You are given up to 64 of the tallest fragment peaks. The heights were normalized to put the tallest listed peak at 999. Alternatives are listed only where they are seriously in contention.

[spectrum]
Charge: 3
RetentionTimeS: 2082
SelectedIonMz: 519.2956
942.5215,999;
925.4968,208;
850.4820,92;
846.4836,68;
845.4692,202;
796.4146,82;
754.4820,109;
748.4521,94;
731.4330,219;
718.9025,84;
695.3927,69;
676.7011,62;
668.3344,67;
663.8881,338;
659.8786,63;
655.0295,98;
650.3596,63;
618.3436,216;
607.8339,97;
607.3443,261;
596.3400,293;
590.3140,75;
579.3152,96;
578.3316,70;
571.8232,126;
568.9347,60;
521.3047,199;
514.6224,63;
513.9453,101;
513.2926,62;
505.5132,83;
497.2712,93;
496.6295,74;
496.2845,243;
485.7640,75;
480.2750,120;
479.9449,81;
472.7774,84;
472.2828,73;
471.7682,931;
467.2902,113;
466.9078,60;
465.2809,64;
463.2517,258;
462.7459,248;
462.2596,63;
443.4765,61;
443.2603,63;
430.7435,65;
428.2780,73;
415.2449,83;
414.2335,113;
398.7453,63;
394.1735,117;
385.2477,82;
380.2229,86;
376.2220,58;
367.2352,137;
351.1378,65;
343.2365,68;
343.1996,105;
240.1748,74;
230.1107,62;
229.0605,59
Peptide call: TQLATVPNIDEVKK (99%)
Mods: none
Chemical formula: C68H118N18O23
Calculated monoisotopic mass: 1554.8617 Da
Share of listed intensity explained: 56%
Cleavages seen: 8 of 13
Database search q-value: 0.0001
Measured neutral mass: 1554.865 Da
Annotation: 942.5215: y8, 471.7682: y8++, 663.8881: y12++, 596.3400: b6-H2O, 607.3443: y11++, 463.2517: y8-NH3++, 731.4330: y6, 618.3436: y5, 925.4968: y8-NH3, 845.4692: y7, 521.3047: y9++, 571.8232: y10++, 414.2335: b4, 343.1996: b3, 497.2712: b5-H2O, 718.9025: y13-H2O++, 385.2477: internal-LATV, 230.1107: b2, 513.2926: p-H2O+++

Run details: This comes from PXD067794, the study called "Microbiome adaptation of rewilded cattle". Sample origin: Bos taurus. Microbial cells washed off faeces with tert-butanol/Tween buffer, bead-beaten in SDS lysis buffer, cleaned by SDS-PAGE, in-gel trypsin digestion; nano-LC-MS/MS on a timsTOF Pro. Digestion of the proteins employed trypsin. Source instrument: timsTOF Pro.